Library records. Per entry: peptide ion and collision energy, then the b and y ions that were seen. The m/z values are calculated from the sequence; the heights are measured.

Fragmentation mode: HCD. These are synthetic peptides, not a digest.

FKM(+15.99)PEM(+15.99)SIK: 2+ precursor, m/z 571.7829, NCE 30
[
147.113 18 (y1)
276.171 78 (b2)
423.206 23 (b3)
434.201 4 (y7^2+)
494.264 8 (y4)
498.249 26 (y8^2+)
623.307 2 (y5)
720.360 100 (y6)
867.395 73 (y7)
996.453 3 (b8)
]

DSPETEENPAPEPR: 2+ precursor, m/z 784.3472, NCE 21
[
175.119 1 (y1)
203.066 1 (b2)
272.172 12 (y2)
300.119 1 (b3)
401.214 1 (y3)
429.162 4 (b4)
498.267 34 (y4)
530.209 3 (b5)
569.304 3 (y5)
570.270 1 (y10^2+)
659.252 5 (b6)
666.357 33 (y6)
683.318 100 (y12^2+)
726.834 3 (y13^2+)
780.400 13 (y7)
788.294 7 (b7)
902.337 14 (b8)
909.442 10 (y8)
999.390 1 (b9)
1038.485 7 (y9)
1070.427 16 (b10)
1139.533 8 (y10)
1167.480 1 (b11)
1268.575 2 (y11)
1296.523 5 (b12)
1365.628 1 (y12)
]

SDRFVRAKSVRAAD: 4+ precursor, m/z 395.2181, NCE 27
[
134.045 38 (y1)
203.066 2 (b2)
205.082 4 (y2)
276.119 1 (y3)
309.664 2 (y6^2+)
320.851 2 (b8^3+)
349.861 8 (b9^3+)
359.167 2 (b3)
381.206 5 (b6^2+)
382.884 2 (b10^3+)
407.235 1 (y11^3+)
416.725 2 (b7^2+)
432.220 23 (y4)
434.918 29 (b11^3+)
458.597 26 (b12^3+)
459.269 11 (y12^3+)
480.772 41 (b8^2+)
482.276 100 (b13^3+)
487.281 2 (y9^2+)
497.611 14 (y13^3+)
506.236 2 (b4)
524.288 3 (b9^2+)
531.289 10 (y5)
536.815 1 (y10^2+)
573.823 1 (b10^2+)
610.349 1 (y11^2+)
618.321 8 (y6)
]

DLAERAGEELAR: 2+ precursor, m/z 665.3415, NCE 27
[
175.119 16 (y1)
229.118 6 (b2)
300.155 3 (b3)
359.240 13 (y3)
451.246 14 (y8^2+)
486.225 2 (b9^2+)
488.283 8 (y4)
542.767 4 (b10^2+)
551.286 6 (y10^2+)
585.299 5 (b5)
607.828 100 (y11^2+)
656.336 23 (b6)
674.347 5 (y6)
745.384 11 (y7)
842.400 11 (b8)
971.443 14 (b9)
1084.527 10 (b10)
1155.564 16 (b11)
]

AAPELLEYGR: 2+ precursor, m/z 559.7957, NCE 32
[
143.081 8 (b2)
175.119 3 (y1)
232.140 5 (y2)
240.134 1 (b3)
319.169 1 (y5^2+)
369.177 2 (b4)
375.711 1 (y6^2+)
395.204 21 (y3)
440.232 1 (y7^2+)
482.261 2 (b5)
488.759 100 (y8^2+)
524.246 34 (y4)
595.345 1 (b6)
637.330 46 (y5)
724.388 1 (b7)
750.414 62 (y6)
879.457 29 (y7)
976.510 18 (y8)
1047.547 1 (y9)
]

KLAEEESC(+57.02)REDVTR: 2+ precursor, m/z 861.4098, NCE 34
[
175.119 52 (y1)
242.186 9 (b2)
276.167 10 (y2)
313.223 7 (b3)
375.235 100 (y3)
490.262 19 (y4)
511.738 15 (y8^2+)
571.309 5 (b5)
576.259 20 (y9^2+)
619.305 11 (y5)
640.780 40 (y10^2+)
674.296 10 (b11^2+)
700.351 8 (b6)
705.302 9 (y11^2+)
740.820 16 (y12^2+)
774.354 4 (b13^2+)
797.362 24 (y13^2+)
1022.468 10 (y8)
1232.558 5 (b10)
1347.584 60 (b11)
]